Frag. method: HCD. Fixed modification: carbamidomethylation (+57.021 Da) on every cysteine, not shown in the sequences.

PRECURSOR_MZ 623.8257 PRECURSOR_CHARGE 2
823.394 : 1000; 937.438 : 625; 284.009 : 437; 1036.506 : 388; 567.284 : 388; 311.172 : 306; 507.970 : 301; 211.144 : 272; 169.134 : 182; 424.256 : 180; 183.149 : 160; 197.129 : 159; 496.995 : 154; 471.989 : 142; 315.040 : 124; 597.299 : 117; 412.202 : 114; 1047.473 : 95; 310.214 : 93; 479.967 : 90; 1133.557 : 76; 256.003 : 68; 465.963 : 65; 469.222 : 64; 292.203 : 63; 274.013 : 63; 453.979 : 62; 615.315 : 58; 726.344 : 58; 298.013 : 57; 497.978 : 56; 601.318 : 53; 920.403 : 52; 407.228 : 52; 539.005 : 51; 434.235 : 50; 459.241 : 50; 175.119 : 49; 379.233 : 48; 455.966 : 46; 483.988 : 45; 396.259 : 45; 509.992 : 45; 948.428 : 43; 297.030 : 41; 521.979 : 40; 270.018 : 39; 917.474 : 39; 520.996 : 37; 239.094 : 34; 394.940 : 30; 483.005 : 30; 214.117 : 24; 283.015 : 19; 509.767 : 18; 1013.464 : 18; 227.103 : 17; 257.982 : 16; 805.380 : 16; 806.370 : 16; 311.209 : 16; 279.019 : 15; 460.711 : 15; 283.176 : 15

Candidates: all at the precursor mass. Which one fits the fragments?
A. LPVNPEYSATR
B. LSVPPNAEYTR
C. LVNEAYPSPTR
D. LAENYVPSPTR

A

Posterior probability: 99%
Explained peaks:
  175.119 y1
  434.235 y4
  597.299 y5
  726.344 y6
  823.394 y7
  412.202 y7^2+
  937.438 y8
  469.222 y8^2+
  1036.506 y9
  1133.557 y10
  567.284 y10^2+
  211.144 b2
  310.214 b3
  424.256 b4
  805.380 y7-H2O
  806.370 y7-NH3
  920.403 y8-NH3
  460.711 y8-NH3^2+
  292.203 b3-H2O
  407.228 b4-NH3
  183.149 a2
  396.259 a4
  615.315 prec-NH3^2+
  169.134 int. PV-CO
  197.129 int. PV
  214.117 int. VN
  227.103 int. PE
  311.172 int. PVN